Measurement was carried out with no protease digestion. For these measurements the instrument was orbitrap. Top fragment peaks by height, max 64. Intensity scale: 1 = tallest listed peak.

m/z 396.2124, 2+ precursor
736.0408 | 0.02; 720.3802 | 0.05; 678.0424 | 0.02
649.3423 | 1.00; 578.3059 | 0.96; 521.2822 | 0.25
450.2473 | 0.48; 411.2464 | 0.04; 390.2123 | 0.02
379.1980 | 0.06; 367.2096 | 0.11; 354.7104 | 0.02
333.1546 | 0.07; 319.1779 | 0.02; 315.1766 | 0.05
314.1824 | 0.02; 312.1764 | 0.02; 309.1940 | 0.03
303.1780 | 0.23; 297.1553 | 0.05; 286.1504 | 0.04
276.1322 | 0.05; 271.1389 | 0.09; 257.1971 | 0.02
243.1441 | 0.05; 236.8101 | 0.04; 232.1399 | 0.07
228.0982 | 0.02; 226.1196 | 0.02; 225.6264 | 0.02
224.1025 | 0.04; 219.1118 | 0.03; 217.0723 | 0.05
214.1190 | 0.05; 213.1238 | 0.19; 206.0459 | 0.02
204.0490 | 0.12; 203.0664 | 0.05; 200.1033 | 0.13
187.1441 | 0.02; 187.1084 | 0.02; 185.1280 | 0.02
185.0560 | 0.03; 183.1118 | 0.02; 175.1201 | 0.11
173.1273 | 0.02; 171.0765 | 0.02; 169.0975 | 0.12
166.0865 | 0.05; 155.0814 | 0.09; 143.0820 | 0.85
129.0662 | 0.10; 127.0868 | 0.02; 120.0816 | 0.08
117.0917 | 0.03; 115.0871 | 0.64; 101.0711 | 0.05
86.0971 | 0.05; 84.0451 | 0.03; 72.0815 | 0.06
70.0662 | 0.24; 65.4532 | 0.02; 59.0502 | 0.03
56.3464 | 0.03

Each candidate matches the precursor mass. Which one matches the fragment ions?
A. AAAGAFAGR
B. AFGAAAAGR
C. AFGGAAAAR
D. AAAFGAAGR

Choice A (AAAGAFAGR). Matched b and y ions stand at 12 for A, 6 for B, 5 for C and 8 for D.

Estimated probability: 99%
Matched peaks: y1 at 175.1201, y2 at 232.1399, y3 at 303.1780, y4 at 450.2473, y4++ at 225.6264, y5 at 521.2822, y6 at 578.3059, y7 at 649.3423, y8 at 720.3802, b2 at 143.0820, b3 at 214.1190, b4 at 271.1389, y3-NH3 at 286.1504, a2 at 115.0871, a4 at 243.1441, int AG-CO at 101.0711, int AG at 129.0662, int AAG at 200.1033, int AF at 219.1118, int GAF at 276.1322, immonium F at 120.0816